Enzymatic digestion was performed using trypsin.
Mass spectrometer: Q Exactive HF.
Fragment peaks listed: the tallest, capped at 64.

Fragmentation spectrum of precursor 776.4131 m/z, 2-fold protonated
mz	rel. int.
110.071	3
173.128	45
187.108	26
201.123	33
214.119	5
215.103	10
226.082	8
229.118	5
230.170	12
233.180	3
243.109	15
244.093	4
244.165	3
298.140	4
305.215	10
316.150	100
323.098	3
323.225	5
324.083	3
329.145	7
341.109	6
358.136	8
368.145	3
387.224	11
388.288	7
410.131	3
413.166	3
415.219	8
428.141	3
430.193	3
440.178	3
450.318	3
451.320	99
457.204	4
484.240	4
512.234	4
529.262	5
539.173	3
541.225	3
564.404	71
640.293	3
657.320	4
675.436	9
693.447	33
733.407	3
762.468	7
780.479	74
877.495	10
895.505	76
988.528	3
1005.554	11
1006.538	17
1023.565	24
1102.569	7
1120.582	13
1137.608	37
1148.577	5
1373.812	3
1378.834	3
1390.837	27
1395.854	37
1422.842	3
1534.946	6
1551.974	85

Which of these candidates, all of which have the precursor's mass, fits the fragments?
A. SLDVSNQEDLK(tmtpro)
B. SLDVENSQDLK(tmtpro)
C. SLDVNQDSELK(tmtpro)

Candidate C. Ion types: b and y; matched: 6 for A, 6 for B and 12 for C.

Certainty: 0.99
What each peak is: a2 173.128, internal DV-CO 187.108, b2 201.123, internal VN 214.119, internal DV 215.103, internal LD 229.118, internal NQ 243.109, internal QD 244.093, b3-H2O 298.140, intact tag 305.215, b3 316.150, internal DVN 329.145, internal NQD 358.136, a4 387.224, b4 415.219, y1 451.320, internal DVNQ 457.204, b5-NH3 512.234, b5 529.262, y2 564.404, b6-NH3 640.293, b6 657.320, y3-H2O 675.436, y3 693.447, y4-H2O 762.468, y4 780.479, y5-H2O 877.495, y5 895.505, y6-H2O 1005.554, y6-NH3 1006.538, y6 1023.565, y7-NH3 1120.582, y7 1137.608